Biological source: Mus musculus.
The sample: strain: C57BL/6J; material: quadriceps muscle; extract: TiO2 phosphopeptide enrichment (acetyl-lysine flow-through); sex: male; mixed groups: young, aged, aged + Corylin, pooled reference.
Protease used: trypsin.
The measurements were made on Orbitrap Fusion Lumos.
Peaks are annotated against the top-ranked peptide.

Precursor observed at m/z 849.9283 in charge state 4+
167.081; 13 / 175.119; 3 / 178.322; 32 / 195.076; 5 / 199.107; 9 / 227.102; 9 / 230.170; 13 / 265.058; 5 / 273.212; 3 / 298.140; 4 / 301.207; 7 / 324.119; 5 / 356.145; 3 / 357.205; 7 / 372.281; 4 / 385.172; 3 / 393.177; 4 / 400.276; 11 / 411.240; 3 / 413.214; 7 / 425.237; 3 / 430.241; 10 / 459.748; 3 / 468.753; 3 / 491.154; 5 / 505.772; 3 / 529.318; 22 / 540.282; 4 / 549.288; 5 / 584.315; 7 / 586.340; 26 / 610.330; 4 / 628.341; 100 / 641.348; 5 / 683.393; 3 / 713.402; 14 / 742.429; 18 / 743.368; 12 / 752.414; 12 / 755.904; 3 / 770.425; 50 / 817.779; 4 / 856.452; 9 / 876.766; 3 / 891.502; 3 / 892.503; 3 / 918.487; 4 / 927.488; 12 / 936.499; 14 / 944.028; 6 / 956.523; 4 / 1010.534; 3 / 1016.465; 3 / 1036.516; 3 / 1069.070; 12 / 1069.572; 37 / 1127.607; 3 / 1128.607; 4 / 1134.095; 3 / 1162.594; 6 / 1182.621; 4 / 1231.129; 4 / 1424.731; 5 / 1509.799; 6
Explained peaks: 175.119 (y1); 199.107 (internal PT); 227.102 (internal PE); 230.170 (cleaved tag); 265.058 (internal PS[Phospho]); 273.212 (a1); 298.140 (internal PAE); 301.207 (b1); 356.145 (internal EPE); 372.281 (a2); 385.172 (internal PAES); 400.276 (b2); 413.214 (y4-NH3); 430.241 (y4); 491.154 (internal PS[Phospho]PE); 529.318 (b3); 586.340 (b4); 610.330 (y6-H2O); 628.341 (y6); 683.393 (b5); 713.402 (internal PEEK[TMT6plex]); 742.429 (a6); 743.368 (y7); 752.414 (b6-H2O); 770.425 (b6); 856.452 (y8); 891.502 (y15²⁺); 927.488 (y9); 936.499 (b8-H3PO4); 1016.465 (b8-H2O); 1069.070 (y18²⁺); 1127.607 (y11); 1128.607 (y11 13C); 1162.594 (b10-H3PO4); 1424.731 (y14)
Interpretation: [TMT6plex]-AVEGPSPS[Phospho]PEPEEK[TMT6plex]PAESLAIDPTPGTR
Confidence: 70%
Also possible: [TMT6plex]-AVEGPS[Phospho]PSPEPEEK[TMT6plex]PAESLAIDPTPGTR [30%]
Same sequence; the site is what is uncertain.